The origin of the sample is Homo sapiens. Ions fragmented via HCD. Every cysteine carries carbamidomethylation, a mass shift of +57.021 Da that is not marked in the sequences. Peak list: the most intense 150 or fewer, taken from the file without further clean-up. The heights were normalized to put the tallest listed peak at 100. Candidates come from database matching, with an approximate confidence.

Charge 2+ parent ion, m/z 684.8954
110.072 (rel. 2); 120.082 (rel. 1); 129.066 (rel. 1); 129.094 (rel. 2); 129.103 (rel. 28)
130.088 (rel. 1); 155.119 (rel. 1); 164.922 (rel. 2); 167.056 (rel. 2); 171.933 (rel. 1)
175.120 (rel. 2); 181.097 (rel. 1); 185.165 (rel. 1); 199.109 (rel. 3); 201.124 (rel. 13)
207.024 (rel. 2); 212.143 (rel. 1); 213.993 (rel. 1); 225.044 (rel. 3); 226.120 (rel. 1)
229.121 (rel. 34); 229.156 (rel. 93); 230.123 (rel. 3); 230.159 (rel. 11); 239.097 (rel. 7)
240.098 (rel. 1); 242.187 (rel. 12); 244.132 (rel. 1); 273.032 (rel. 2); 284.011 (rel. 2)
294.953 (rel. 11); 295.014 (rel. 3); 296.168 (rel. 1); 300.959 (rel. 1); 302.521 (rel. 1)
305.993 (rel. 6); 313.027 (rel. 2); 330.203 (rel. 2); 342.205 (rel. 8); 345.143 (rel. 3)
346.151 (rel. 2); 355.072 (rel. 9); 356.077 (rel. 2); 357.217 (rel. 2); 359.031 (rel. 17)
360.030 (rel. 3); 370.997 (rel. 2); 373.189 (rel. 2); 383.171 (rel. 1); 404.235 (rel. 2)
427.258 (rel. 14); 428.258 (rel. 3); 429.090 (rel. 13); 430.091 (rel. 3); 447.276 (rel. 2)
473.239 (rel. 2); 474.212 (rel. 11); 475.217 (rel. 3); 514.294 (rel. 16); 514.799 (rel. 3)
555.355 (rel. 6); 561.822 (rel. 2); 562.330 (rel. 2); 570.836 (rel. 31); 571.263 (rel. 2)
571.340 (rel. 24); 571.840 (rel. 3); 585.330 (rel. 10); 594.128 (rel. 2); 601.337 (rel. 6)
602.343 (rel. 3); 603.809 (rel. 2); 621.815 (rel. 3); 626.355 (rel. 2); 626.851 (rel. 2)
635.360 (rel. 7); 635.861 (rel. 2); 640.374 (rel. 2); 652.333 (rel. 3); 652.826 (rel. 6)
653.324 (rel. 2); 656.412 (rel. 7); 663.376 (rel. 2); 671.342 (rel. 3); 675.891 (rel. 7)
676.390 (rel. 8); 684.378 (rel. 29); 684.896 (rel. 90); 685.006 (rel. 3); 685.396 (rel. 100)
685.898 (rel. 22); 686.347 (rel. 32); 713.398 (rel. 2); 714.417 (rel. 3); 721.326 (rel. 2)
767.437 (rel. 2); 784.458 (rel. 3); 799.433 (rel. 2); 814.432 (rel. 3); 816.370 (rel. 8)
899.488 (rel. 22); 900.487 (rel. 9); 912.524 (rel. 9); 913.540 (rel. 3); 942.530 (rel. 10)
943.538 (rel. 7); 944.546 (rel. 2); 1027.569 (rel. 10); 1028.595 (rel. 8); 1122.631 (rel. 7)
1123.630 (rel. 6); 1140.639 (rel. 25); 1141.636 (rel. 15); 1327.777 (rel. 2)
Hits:
1. VELKDQTKPTPL [near certain]
Mods: none; Molecular formula: C61H105N15O20; Theoretical neutral mass: 1367.7660 Da; Precursor error: +7.5 ppm; Intensity explained: 67%; Cleavages seen: 10 of 11; Source protein: U4/U6 small nuclear ribonucleoprotein Prp3 (PRPF3, O43395); Location: 245-256; Taxon: Homo sapiens; Measured neutral mass: 1367.776 Da; Order taken from the database: P11-L12
Fragment assignments:
- 181.097: internal PT-H2O
- 199.109: internal PT
- 201.124: a2
- 229.121: b2
- 229.156: y2
- 230.123: b2 iso1
- 230.159: y2 iso1
- 242.187: internal LK
- 244.132: internal KD
- 330.203: y3
- 342.205: b3
- 345.143: internal DQT
- 357.217: internal LKD
- 427.258: y4
- 428.258: y4 iso1
- 473.239: internal KDQT
- 514.294: y9^2
- 514.799: y9^2 iso1
- 555.355: y5
- 561.822: b10-H2O^2
- 562.330: y10-NH3^2
- 570.836: y10^2
- 571.340: y10^2 iso1
- 571.840: y10^2 iso2
- 585.330: b5
- 626.355: y11-H2O^2
- 626.851: y11-NH3^2
- 635.360: y11^2
- 635.861: y11^2 iso1
- 656.412: y6
- 675.891: prec-H2O^2
- 676.390: prec-NH3^2
- 684.896: prec^2
- 685.396: a6
- 713.398: b6
- 767.437: y7-NH3
- 784.458: y7
- 814.432: b7
- 899.488: y8
- 900.487: y8 iso1
- 942.530: b8
- 943.538: b8 iso1
- 944.546: b8 iso2
- 1027.569: y9
- 1122.631: b10-H2O
- 1123.630: b10-H2O iso1
- 1140.639: b10
- 1141.636: b10 iso1